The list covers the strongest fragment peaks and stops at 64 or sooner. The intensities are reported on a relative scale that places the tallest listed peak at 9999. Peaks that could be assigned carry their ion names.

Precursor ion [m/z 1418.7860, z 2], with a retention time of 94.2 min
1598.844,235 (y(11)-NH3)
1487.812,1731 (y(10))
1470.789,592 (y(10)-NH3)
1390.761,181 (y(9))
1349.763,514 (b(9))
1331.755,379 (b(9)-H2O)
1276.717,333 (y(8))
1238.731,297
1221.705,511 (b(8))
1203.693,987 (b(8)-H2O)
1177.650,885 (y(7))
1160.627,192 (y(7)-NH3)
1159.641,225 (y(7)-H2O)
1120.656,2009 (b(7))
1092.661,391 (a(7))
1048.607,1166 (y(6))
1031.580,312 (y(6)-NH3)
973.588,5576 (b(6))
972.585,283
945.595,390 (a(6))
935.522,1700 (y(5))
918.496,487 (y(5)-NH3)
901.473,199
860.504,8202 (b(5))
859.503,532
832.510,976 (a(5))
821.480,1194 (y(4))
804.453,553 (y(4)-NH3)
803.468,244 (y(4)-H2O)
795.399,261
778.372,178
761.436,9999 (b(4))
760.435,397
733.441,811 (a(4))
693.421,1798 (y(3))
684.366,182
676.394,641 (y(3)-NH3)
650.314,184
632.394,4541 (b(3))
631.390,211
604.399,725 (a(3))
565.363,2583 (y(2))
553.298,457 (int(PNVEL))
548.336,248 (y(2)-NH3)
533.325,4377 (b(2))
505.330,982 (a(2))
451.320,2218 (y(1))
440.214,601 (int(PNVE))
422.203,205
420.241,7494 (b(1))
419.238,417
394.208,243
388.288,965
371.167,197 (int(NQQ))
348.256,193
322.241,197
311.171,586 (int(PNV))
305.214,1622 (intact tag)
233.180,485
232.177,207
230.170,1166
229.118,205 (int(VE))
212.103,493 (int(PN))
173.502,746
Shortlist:
1. [+304.2071]-DIVEVLFTQPNVELNQQNK[+304.2071]: confident
PTMs: a TMTpro tag on the N-terminus and a TMTpro tag on K19; Elemental formula: C114[13C]14H208N28[15N]4O39; Theoretical neutral mass: 2835.5628 Da; Matched intensity: 90%; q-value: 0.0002; Protein: Osteoclast-stimulating factor 1 (Ostf1, Q6P686)

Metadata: The biological source of the sample is Rattus norvegicus. The sample: material: whole brain. Digested with trypsin. Instrument = Orbitrap Fusion; fragmentation = HCD.